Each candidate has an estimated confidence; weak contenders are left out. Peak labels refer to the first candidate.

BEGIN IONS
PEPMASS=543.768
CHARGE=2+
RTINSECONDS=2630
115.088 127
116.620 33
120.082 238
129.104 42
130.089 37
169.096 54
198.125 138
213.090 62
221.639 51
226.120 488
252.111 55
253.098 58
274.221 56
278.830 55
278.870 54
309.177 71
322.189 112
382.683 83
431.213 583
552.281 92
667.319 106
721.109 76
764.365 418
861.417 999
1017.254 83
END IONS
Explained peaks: F immonium = 120.082, a2 = 198.125, internal PD = 213.090, b2 = 226.120, y2 = 322.189, y6(2+) = 382.683, y7(2+) = 431.213, y4 = 552.281, y5 = 667.319, y6 = 764.365, y7 = 861.417
Proposed peptides:
1. PQPPDTEFR - confident, 98%
Mods: none
Calculated monoisotopic mass: 1085.5142 Da
Share of listed intensity explained: 80%
Backbone bonds with an ion: 5 of 8
Source protein: Testis-expressed protein 26 (TEX26, Q8N6G2)
Position in protein: 175-183
Taxon: Homo sapiens

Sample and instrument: The biological source of the sample is Homo sapiens. Frag. method: HCD.